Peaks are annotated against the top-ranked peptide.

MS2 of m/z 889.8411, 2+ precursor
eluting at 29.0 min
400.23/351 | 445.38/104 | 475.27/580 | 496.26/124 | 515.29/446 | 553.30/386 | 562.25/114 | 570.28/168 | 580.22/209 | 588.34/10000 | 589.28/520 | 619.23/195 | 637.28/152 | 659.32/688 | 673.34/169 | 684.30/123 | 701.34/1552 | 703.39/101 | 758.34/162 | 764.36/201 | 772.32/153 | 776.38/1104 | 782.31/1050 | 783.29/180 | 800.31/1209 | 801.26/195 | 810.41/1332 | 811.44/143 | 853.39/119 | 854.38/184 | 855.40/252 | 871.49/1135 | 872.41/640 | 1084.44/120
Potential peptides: {"GGESGGSYGGGEEASGSGGGY": "60%"}
Precursor neutral mass: 1777.668 Da

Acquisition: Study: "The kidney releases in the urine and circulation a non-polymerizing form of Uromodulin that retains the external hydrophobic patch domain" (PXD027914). Sample species: Homo sapiens. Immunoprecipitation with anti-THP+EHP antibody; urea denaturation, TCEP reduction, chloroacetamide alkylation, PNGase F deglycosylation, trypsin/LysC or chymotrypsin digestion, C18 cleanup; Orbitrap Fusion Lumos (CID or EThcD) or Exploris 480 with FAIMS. The sample: method: Orbitrap Fusion Lumos, chymotrypsin digest, CID. Enzyme: chymotrypsin. Fragmentation by CID. Fragment tolerance: 0.5 m/z.